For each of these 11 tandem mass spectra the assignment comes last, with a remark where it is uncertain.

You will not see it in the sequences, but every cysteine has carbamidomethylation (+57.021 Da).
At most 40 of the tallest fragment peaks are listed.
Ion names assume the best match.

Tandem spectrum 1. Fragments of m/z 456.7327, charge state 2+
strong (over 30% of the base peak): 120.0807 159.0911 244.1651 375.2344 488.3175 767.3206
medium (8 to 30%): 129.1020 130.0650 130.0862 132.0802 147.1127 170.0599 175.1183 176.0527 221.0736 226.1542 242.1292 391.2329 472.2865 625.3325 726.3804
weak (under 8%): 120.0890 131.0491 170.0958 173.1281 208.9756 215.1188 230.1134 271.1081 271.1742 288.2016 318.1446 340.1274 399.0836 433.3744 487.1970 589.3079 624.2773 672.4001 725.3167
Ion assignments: [(147.11, "y1+ +K"), (244.17, "y2+ +P"), (391.23, "y3+ +F"), (625.33, "y5+ +SF"), (726.38, "y6+ +T"), (129.10, "y1-H2O+"), (130.09, "y1-NH3+"), (226.15, "y2-H2O+"), (120.08, "imm(F)"), (159.09, "imm(W)")]
Proposed sequence: WTSFFPK
Confidence in the match: 99%

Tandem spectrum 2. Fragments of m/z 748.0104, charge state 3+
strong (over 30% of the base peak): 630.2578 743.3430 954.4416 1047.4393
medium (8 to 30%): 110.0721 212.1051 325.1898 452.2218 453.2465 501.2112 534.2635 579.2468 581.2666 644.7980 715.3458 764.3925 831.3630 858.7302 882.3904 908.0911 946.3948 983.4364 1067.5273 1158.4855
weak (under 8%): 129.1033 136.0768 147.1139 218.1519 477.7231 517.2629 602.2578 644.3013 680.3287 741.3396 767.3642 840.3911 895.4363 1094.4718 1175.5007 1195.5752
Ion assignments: [(147.11, "y1+ +K"), (218.15, "y2+ +A"), (452.22, "y4+ +SM[+15.9949]"), (581.27, "y5+ +E"), (831.36, "y7+ +SY"), (946.39, "y8+ +D"), (1047.44, "y9+ +T"), (1175.50, "y10+ +Q"), (644.80, "y11++ +I"), (501.21, "b4+"), (630.26, "b5+ +E"), (743.34, "b6+ +I"), (840.39, "b7+ +P"), (954.44, "b8+ +N"), (477.72, "b8++"), (1067.53, "b9+ +I"), (534.26, "b9++"), (1195.58, "b10+ +Q"), (129.10, "y1-H2O+"), (517.26, "y5-CH4SO+"), (680.33, "y6-CH4SO+"), (767.36, "y7-CH4SO+"), (882.39, "y8-CH4SO+"), (983.44, "y9-CH4SO+"), (579.25, "y10-H2O++"), (741.34, "b13-NH3++"), (715.35, "a6+"), (212.11, "internal PN"), (325.19, "internal IPN"), (453.25, "internal PNIQ"), (110.07, "imm(H)"), (136.08, "imm(Y)")]
Proposed sequence: DFTHEIPNIQTDSYESM[+15.9949]AK
Confidence in the match: 99%

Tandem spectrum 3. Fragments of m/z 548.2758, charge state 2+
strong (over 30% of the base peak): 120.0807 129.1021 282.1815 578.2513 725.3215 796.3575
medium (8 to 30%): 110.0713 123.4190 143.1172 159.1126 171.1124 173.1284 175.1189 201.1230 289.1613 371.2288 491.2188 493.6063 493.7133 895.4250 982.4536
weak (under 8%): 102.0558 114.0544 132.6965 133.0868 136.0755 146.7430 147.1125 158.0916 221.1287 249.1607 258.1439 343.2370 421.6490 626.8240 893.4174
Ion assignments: [(175.12, "y1+ +R"), (289.16, "y2+ +N"), (491.22, "y4+ +SD"), (578.25, "y5+ +S"), (725.32, "y6+ +F"), (796.36, "y7+ +A"), (895.43, "y8+ +V"), (982.45, "y9+ +S"), (201.12, "b2+ +LS"), (371.23, "b4+ +VA"), (158.09, "y1-NH3+"), (282.18, "b3-H2O+"), (173.13, "a2+"), (143.12, "internal VA-CO"), (171.11, "internal VA"), (258.14, "internal SVA"), (120.08, "imm(F)")]
Proposed sequence: LSVAFSSDNR
Confidence in the match: 99%

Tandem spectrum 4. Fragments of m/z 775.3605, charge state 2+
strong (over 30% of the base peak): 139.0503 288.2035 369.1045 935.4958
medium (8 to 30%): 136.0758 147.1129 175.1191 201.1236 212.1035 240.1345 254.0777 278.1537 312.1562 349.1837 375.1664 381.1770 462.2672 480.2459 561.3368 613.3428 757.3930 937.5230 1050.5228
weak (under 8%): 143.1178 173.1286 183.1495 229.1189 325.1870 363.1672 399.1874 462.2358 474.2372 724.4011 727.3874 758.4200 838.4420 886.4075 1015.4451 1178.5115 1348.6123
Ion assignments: [(175.12, "y1+ +R"), (349.18, "y3+ +SS"), (462.27, "y4+ +L"), (561.34, "y5+ +V"), (724.40, "y6+ +Y"), (838.44, "y7+ +N"), (935.50, "y8+ +P"), (1050.52, "y9+ +D"), (139.05, "b2-H2O+"), (254.08, "b3-H2O+"), (369.10, "b4-H2O+"), (173.13, "internal LS-CO"), (201.12, "internal LS"), (212.10, "internal PN"), (229.12, "internal DL"), (375.17, "internal PNY"), (474.24, "internal PNYV"), (136.08, "imm(Y)")]
Proposed sequence: [+42.0106]-GGDDLDPNYVLSSR
Confidence in the match: 99%

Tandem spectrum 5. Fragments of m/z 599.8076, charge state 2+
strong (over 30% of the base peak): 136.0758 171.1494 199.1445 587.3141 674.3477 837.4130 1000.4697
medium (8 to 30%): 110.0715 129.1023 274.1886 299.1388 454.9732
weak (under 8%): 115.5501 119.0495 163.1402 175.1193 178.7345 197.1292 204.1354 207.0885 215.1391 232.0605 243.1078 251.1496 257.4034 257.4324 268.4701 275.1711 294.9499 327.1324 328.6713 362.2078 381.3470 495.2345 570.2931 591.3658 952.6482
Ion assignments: [(175.12, "y1+ +R"), (274.19, "y2+ +V"), (587.31, "y5+ +PSE"), (674.35, "y6+ +S"), (837.41, "y7+ +Y"), (1000.47, "y8+ +Y"), (199.14, "b2+ +VV"), (362.21, "b3+ +Y"), (570.29, "y5-NH3+"), (328.67, "y6-H2O++"), (171.15, "a2+"), (299.14, "internal YY-CO"), (327.13, "internal YY"), (136.08, "imm(Y)")]
Proposed sequence: VVYYSPSEVR
Confidence in the match: 99%

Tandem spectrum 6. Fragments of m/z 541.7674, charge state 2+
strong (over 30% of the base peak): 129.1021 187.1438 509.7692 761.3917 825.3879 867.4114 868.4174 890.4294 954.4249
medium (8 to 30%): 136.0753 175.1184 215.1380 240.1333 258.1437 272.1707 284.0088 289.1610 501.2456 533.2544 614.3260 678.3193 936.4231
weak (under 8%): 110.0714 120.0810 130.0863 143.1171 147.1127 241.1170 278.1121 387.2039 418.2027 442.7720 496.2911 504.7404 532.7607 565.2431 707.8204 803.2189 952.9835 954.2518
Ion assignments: [(175.12, "y1+ +R"), (289.16, "y2+ +N"), (418.20, "y3+ +E"), (565.24, "y4+ +M[+15.9949]"), (678.32, "y5+ +L"), (825.39, "y6+ +F"), (954.42, "y7+ +E"), (258.14, "b2+ +KE"), (614.33, "y5-CH4SO+"), (761.39, "y6-CH4SO+"), (890.43, "y7-CH4SO+"), (936.42, "y7-H2O+"), (240.13, "b2-H2O+"), (241.12, "b2-NH3+"), (387.20, "b3-H2O+"), (509.77, "prec-CH4SO++"), (532.76, "prec-H2O++"), (533.25, "prec-NH3++"), (120.08, "imm(F)")]
Proposed sequence: KEFLM[+15.9949]ENR
Confidence in the match: 99%

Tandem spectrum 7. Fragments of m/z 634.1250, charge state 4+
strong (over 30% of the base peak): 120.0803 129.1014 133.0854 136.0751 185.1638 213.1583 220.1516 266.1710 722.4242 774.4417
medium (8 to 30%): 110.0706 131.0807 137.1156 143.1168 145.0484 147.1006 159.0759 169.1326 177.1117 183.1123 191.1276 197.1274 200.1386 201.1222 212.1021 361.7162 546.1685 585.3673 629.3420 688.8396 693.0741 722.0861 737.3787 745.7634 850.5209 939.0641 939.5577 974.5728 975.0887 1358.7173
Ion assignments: [(585.37, "y5+"), (722.42, "y6+ +H"), (361.72, "y6++"), (850.52, "y7+ +K"), (939.06, "y17++"), (974.57, "y18++ +A"), (774.44, "y22+++"), (213.16, "b2+ +VL"), (185.16, "a2+"), (110.07, "imm(H)"), (120.08, "imm(F)")]
Proposed sequence: VLSASQAFAAQRGLAVLKHVLTPR
Confidence in the match: 90%

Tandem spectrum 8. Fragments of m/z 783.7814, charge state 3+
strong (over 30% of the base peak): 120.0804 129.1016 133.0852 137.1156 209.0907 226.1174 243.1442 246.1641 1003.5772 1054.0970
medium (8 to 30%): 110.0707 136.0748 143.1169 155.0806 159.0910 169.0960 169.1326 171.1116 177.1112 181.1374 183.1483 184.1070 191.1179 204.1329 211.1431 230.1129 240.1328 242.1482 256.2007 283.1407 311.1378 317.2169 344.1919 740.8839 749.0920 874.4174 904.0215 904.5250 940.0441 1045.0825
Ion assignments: [(204.13, "y2+ +GK"), (317.22, "y3+ +L"), (904.02, "y16++"), (1003.58, "y19++ +GAA"), (1054.10, "y20++ +T"), (243.14, "b2+ +NK"), (344.19, "b3+ +T"), (129.10, "y1-H2O+"), (1045.08, "y20-H2O++"), (226.12, "b2-NH3+"), (230.11, "internal TGA"), (240.13, "internal AAP"), (136.07, "imm(Y)")]
Proposed sequence: NKTGAAPIIDVVRSGYYKVLGK
Confidence in the match: 60%
Other possibilities: none of these, 40%

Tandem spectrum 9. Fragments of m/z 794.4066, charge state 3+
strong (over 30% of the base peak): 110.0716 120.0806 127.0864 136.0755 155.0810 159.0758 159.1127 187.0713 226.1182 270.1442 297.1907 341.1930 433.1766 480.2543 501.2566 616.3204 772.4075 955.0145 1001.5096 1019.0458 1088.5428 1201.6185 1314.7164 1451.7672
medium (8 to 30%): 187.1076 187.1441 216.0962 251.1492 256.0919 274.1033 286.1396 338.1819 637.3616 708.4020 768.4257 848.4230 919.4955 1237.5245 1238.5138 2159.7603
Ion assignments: [(1001.51, "y9+"), (501.26, "y9++"), (1088.54, "y10+ +S"), (1201.62, "y11+ +L"), (1314.72, "y12+ +L"), (1451.77, "y13+ +H"), (919.50, "y17++"), (955.01, "y18++ +A"), (1019.05, "y20++ +GA"), (187.07, "b2+ +GE"), (274.10, "b3+ +S"), (256.09, "b3-H2O+"), (159.08, "a2+"), (127.09, "internal PG-CO"), (155.08, "internal PG"), (159.11, "internal SV-CO"), (187.11, "internal SV"), (216.10, "internal SAG"), (251.15, "internal LH"), (338.18, "internal SLH"), (110.07, "imm(H)"), (120.08, "imm(F)")]
Proposed sequence: GESAGAASVSLHLLSPGSHSLFTR
Confidence in the match: 90%

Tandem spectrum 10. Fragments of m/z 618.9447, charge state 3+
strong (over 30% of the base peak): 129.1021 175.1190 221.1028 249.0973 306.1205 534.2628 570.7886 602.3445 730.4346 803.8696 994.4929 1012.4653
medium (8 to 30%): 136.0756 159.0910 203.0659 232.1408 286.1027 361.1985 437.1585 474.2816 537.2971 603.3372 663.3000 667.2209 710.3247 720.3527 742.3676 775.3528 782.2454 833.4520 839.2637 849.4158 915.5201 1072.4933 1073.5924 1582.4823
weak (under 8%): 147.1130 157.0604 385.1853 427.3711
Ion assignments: [(175.12, "y1+ +R"), (361.20, "y2+ +W"), (474.28, "y3+ +I"), (602.34, "y4+ +Q"), (730.43, "y5+ +K"), (915.52, "y7+ +GQ"), (1073.59, "y9+ +GT"), (537.30, "y9++"), (775.35, "y13++"), (803.87, "y14++ +G"), (249.10, "b2+ +[-17.0265]-QH"), (306.12, "b3+ +G"), (437.16, "b4+ +M"), (667.22, "b6+ +DD"), (782.25, "b7+ +D"), (839.26, "b8+ +G"), (221.10, "a2+"), (159.09, "imm(W)")]
Proposed sequence: [-17.0265]-QHGMDDDGTGQKQIWR
Confidence in the match: 99%

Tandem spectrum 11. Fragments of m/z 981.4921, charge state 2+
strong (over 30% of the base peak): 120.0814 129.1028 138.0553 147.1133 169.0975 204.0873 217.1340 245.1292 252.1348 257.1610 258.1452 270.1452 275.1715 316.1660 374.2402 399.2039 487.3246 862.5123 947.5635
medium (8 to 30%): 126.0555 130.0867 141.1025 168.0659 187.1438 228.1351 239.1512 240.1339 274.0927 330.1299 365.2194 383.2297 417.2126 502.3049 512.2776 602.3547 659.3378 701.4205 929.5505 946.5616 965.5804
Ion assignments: [(147.11, "y1+ +K"), (275.17, "y2+ +Q"), (374.24, "y3+ +V"), (487.32, "y4+ +L"), (602.35, "y5+ +D"), (701.42, "y6+ +V"), (245.13, "b2+ +FP"), (316.17, "b3+ +A"), (417.21, "b4+ +T"), (659.34, "b6+ +LE"), (129.10, "y1-H2O+"), (130.09, "y1-NH3+"), (257.16, "y2-H2O+"), (258.15, "y2-NH3+"), (399.20, "b4-H2O+"), (217.13, "a2+"), (141.10, "internal PA-CO"), (169.10, "internal PA"), (228.14, "internal VQ"), (252.13, "internal PAT-H2O"), (270.15, "internal PAT"), (330.13, "internal DVD"), (383.23, "internal PATL"), (120.08, "imm(F)")]
Proposed sequence: FPATLETQEQ[+0.9840]DVDLVQK
Confidence in the match: 40%
Other possibilities: FPATLETQ[+0.9840]EQDVDLVQK, 35%; FPATLETQEQDVDLVQK at M+1, 25%

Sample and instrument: Sample from Homo sapiens. The fragments were produced by HCD.